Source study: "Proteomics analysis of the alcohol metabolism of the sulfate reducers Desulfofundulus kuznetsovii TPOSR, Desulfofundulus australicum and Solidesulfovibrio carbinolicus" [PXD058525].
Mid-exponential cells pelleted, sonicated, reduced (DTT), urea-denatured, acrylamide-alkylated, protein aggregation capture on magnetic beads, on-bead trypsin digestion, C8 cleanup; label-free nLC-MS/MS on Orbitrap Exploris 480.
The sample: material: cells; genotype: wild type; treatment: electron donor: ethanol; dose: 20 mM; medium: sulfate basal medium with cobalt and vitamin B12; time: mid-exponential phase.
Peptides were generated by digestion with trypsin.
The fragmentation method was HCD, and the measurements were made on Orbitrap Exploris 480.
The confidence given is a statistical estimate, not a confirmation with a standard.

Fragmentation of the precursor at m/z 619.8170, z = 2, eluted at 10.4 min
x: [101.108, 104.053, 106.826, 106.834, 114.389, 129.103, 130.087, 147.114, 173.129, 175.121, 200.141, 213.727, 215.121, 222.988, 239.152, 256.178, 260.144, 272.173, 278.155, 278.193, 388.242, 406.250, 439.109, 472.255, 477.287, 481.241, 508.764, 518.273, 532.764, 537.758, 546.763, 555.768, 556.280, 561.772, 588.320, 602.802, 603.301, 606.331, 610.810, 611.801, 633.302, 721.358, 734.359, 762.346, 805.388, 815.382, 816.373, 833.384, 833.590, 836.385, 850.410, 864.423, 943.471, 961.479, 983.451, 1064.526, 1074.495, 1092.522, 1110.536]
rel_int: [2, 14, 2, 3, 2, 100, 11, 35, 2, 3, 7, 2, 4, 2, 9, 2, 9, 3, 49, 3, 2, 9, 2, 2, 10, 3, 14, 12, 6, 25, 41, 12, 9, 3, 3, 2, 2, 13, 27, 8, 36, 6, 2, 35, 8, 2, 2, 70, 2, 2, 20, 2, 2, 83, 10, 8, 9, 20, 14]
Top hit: VRFDDEAKMK - almost certain
Molecular formula: C53H87N15O17S | Calculated mass: 1237.6125 Da | Mass error: +5.6 ppm | Share of listed intensity explained: 84% | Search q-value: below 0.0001 | Protein: Hydrogenase (C3Y92_00585, A0A4P6HHI9)
Peak labels: 101.108 = Imm-K | 104.053 = Imm-M | 129.103 = y1-H2O | 130.087 = y1-NH3 | 147.114 = y1 | 200.141 = int(AK) | 239.152 = b2-NH3 | 256.178 = b2 | 260.144 = y2-H2O | 278.155 = y2 | 388.242 = y3-H2O | 406.250 = y3 | 477.287 = y4 | 481.241 = b8++ | 518.273 = b4 | 537.758 = b9-H2O++ | 546.763 = b9++ | 561.772 = y9-NH3++ | 588.320 = y5-H2O | 606.331 = y5 | 610.810 = precursor-H2O++ | 633.302 = b5 | 721.358 = y6 | 762.346 = b6 | 805.388 = a7 | 833.384 = b7 | 836.385 = y7 | 943.471 = b8-H2O | 961.479 = b8 | 983.451 = y8 | 1064.526 = a9 | 1092.522 = b9